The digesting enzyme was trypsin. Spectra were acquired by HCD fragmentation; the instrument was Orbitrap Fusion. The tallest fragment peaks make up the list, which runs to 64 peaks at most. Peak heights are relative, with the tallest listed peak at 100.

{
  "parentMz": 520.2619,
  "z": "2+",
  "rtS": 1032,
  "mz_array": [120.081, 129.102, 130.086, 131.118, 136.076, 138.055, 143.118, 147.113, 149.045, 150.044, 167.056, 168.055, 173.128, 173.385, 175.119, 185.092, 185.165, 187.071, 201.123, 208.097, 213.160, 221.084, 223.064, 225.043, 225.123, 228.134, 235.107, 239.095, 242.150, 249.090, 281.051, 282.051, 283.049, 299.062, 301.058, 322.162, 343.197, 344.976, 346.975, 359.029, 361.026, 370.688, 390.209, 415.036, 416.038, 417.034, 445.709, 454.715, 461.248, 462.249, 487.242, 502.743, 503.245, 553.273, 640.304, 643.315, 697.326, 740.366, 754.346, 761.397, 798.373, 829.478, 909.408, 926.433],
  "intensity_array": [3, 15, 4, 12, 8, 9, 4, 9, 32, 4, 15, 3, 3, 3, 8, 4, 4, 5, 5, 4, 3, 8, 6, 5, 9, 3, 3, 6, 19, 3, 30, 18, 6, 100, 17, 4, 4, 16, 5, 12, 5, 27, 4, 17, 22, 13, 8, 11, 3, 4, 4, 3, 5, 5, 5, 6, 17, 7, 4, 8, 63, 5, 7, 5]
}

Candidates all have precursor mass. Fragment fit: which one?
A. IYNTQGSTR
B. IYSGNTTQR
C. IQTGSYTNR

IQTGSYTNR, choice C. Matching the b and y ions to the spectrum gives 2 for A, 2 for B and 9 for C.

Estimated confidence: high, 99%
Ion assignments:
175.119 y1
390.209 y3
553.273 y4
640.304 y5
697.326 y6
798.373 y7
926.433 y8
242.150 b2
343.197 b3
909.408 y8-NH3
454.715 y8-H2O^2
225.123 b2-NH3
136.076 imm(Y)